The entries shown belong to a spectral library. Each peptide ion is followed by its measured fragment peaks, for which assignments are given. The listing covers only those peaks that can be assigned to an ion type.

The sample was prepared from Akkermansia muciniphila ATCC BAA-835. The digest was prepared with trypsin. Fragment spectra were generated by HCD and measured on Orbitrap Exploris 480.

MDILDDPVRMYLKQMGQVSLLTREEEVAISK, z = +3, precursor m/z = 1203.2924
(129.102 4054) y1-H2O|(147.113 2201) y1|(201.123 834) y4-NH3 2+|(216.135 1593) y2-H2O|(234.145 9644) y2
(247.075 1914) b2|(347.228 3919) y3|(360.159 2628) b3|(418.266 4308) y4|(473.242 891) b4
(517.333 1918) y5|(646.377 954) y6|(703.298 1629) b6|(859.939 1260) b14 2+|(1067.530 857) b18 2+
(1121.601 9999) y20-NH3 2+|(1197.616 6768) p-NH3 3+|(1274.704 830) y11|(1453.286 1298) y25 2+|(1453.790 3415) y25 2+ iso1
(1462.705 1599) b12|(1474.806 1609) y13|(1595.812 958) b27 2+|(1596.308 2890) b27 2+ iso1|(1631.307 1381) b28 2+
Estimated confidence: 99%

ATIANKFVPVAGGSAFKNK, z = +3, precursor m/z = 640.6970
(120.081 1099) immonium F|(129.102 5702) y1-H2O|(145.097 1392) a2|(147.113 532) y1|(169.133 3442) int. VP-CO
(173.092 1671) b2|(197.128 2369) int. VP|(243.145 720) y2-H2O|(261.155 1268) y2|(268.165 2962) b3-H2O
(276.171 750) int. KF|(286.175 482) b3|(314.182 346) int. ANK|(347.698 406) y6 2+|(357.213 591) b4
(373.714 371) b7 2+|(375.238 391) int. KFV|(376.206 676) y7 2+|(389.251 1198) y3|(404.719 1762) y8 2+
(440.238 2332) y9 2+|(462.766 508) b9-H2O 2+|(463.269 546) b9-H2O 2+ iso1|(471.255 450) b5|(471.774 1831) b9 2+
(489.283 777) int. NKFV|(489.771 381) y10 2+|(529.296 349) y11-H2O 2+|(536.319 1314) y4|(538.298 4831) y11 2+
(583.334 468) y17 3+|(599.353 1216) b6|(607.358 1027) y5|(694.388 920) y6|(728.408 851) b7-H2O
(746.419 4250) b7|(751.408 1935) y7|(782.439 716) y15 2+|(790.421 389) y8-H2O|(791.400 561) y8-NH3
(808.431 7512) y8|(817.953 1407) y16 2+|(827.479 857) b8-H2O|(845.488 8342) b8|(861.458 487) y9-H2O
(862.443 699) y9-NH3|(874.503 887) y17 2+|(879.468 9999) y9|(978.538 1819) y10|(1058.564 336) y11-NH3
(1075.590 5890) y11|(1174.653 622) y12|(1321.729 388) y13
Estimated confidence: 99%

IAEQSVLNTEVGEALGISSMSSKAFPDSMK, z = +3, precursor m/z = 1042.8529
(101.071 1882) immonium Q|(129.102 3104) y1-H2O|(157.133 2680) a2|(185.128 4769) b2|(240.097 2305) int. GEA-H2O
(258.109 3210) int. GEA|(314.172 2925) b3|(315.169 1174) int. QSV|(327.129 1979) int. EQS-H2O|(329.144 2610) int. AEQ
(345.141 1532) int. EQS|(365.184 2947) y3|(442.228 2318) b4|(444.211 988) int. EQSV|(497.234 2220) y9-NH3 2+
(511.250 2031) b5-H2O|(529.260 2040) b5|(577.265 9999) y5|(610.318 3048) b6-H2O|(628.330 3370) b6
(701.822 1189) y13 2+|(702.319 1213) y13 2+ iso1|(724.330 2833) y6|(741.411 1098) b7|(786.872 1481) y15 2+
(795.374 2689) y7|(843.423 1321) y16 2+|(878.935 952) y17 2+|(923.467 1282) y8|(963.458 1089) y19-NH3 2+
(971.970 3060) y19 2+|(972.470 5046) y19 2+ iso1|(1010.500 1530) y9|(1012.981 1731) y20-NH3 2+|(1021.510 3239) y20 2+
(1086.034 1624) y21 2+|(1097.537 2401) y10|(1136.562 1945) y22 2+|(1184.579 1135) y23-H2O 2+|(1193.568 3713) y23 2+
(1194.062 8918) y23 2+ iso1|(1228.580 1287) y11|(1241.605 2766) y24-NH3 2+|(1250.106 3659) y24 2+|(1315.613 2604) y12
(1334.652 1003) y26-NH3 2+|(1343.158 1035) y26 2+|(1402.642 4581) y13|(1572.744 3015) y15|(1573.742 3286) y15 iso1
Estimated confidence: 99%

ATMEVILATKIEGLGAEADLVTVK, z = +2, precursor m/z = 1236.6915
(129.102 3755) y1-H2O|(147.113 2291) y1|(261.090 1642) int. ME|(286.121 1659) b3-H2O|(347.229 4693) y3
(360.157 1788) int. MEV|(405.179 1491) a4|(433.175 6785) b4|(446.298 1973) y4|(461.208 1199) int. TMEV
(504.249 1950) a5|(514.228 2746) b5-H2O|(532.243 9999) b5|(559.381 3369) y5|(627.312 2530) b6-H2O
(645.327 9013) b6|(740.400 2178) b7-H2O|(745.451 1444) y7|(758.413 4463) b7|(811.440 1470) b8-H2O
(829.448 4431) b8|(874.485 1267) y8|(912.480 1206) b9-H2O|(914.528 1341) y18 2+|(930.498 2528) b9
(957.514 1599) b19 2+|(1002.547 4017) y10|(1115.615 1435) y11|(1154.613 1219) b23-H2O 2+|(1155.627 1601) y12-NH3
(1171.672 4240) b11|(1172.660 6805) y12|(1227.665 2987) p-H2O 2+|(1300.714 4749) b12|(1301.703 6670) y13
(1357.744 1116) b13|(1414.771 5226) y14|(1470.811 1822) b14|(1542.878 2750) y15|(1580.866 1092) b16-H2O
(1643.930 3311) y16|(1714.981 2858) y17|(1828.034 1574) y18
Estimated confidence: 99%